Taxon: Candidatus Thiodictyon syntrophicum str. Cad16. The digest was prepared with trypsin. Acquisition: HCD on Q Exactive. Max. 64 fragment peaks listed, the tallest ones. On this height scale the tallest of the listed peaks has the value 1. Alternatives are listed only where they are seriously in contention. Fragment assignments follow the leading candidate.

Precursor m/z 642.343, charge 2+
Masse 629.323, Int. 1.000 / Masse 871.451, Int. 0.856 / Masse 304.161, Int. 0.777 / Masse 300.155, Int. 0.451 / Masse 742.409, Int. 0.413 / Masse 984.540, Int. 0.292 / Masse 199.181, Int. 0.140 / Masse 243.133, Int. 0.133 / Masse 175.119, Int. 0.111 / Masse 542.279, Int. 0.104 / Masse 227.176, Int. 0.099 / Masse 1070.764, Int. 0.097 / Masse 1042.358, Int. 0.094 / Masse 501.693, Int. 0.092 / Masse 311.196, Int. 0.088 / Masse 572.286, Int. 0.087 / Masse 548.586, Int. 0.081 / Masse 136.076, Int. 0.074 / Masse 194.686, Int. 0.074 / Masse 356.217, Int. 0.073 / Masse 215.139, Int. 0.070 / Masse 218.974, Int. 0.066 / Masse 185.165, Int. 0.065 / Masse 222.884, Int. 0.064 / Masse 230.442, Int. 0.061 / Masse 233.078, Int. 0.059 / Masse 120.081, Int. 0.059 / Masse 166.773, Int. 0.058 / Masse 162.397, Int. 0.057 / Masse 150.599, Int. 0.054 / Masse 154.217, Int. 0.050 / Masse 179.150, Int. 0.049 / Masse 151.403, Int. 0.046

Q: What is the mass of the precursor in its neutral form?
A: Result 1282.671 Da; calc: (m/z − 1.00728) × 2.

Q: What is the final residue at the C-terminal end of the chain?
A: The residue is arginine (R).

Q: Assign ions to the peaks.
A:
175.12	y_1
199.18	int(LL-CO)
215.14	int(LE-CO)
227.18	int(LL)
243.13	int(LE)
300.16	b_3
304.16	y_2
356.22	int(LLE)
542.28	b_5
629.32	y_5
742.41	y_6
871.45	y_7
984.54	y_8

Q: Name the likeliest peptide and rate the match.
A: ADLLEIPLDER [secure, 99%]

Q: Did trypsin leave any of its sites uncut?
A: No site was missed.

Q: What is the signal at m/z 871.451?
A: At m/z 871.451 the ion is y_7, which denotes the last 7 residues (EIPLDER), charge 1+.